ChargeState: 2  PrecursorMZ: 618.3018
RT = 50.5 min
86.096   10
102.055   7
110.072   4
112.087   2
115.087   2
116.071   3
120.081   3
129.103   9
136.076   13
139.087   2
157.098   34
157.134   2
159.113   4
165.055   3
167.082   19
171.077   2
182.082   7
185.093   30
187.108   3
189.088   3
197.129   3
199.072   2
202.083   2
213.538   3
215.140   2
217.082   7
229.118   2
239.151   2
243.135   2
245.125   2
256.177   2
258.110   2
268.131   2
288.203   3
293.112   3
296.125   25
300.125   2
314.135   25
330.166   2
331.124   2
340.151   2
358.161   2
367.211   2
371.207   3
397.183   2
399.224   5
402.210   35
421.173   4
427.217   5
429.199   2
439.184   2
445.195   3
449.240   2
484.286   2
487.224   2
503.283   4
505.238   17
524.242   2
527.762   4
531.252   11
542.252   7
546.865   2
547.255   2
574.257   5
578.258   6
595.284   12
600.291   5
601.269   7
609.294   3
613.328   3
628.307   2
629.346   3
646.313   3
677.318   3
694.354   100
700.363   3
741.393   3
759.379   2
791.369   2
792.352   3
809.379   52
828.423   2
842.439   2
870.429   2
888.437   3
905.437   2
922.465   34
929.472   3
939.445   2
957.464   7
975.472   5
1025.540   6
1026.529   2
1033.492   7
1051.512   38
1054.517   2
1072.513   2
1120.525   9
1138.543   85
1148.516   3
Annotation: 182.082 y1, 439.184 y3, 595.284 y4, 694.354 y5, 809.379 y6, 922.465 y7, 1051.512 y8, 1138.543 y9, 185.093 b2, 314.135 b3, 427.217 b4, 542.252 b5, 1054.517 b9, 527.762 b9++, 293.112 y2-H2O, 421.173 y3-H2O, 578.258 y4-NH3, 677.318 y5-NH3, 791.369 y6-H2O, 792.352 y6-NH3, 905.437 y7-NH3, 1033.492 y8-H2O, 1120.525 y9-H2O, 167.082 b2-H2O, 296.125 b3-H2O, 524.242 b5-H2O, 157.098 a2, 399.224 a4, 1026.529 a9, 609.294 parent-H2O++, 189.088 internal SE-CO, 199.072 internal SE-H2O, 215.140 internal EI-CO, 217.082 internal SE, 229.118 internal ID, 243.135 internal EI, 256.177 internal VR, 258.110 internal QE, 330.166 internal SEI, 340.151 internal EID-H2O, 358.161 internal EID, 371.207 internal DVR, 445.195 internal SEID, 484.286 internal IDVR, 86.096 imm. L/I, 102.055 imm. E, 112.087 imm. R-NH3, 136.076 imm. Y
Assignment: PSEIDVRQEY
Match confidence: 99%
Close rivals: none
Calculated monoisotopic mass: 1234.5830 Da
Error: +4.9 ppm
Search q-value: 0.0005
Taxon: Homo sapiens
Observed mass: 1234.589 Da

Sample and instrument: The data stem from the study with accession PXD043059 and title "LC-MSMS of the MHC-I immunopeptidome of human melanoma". organism=Homo sapiens. Recorded for this sample: extract: MHC class I immunoprecipitated peptides. Which protease was used? None; the peptides were measured undigested. Instrument of acquisition: orbitrap.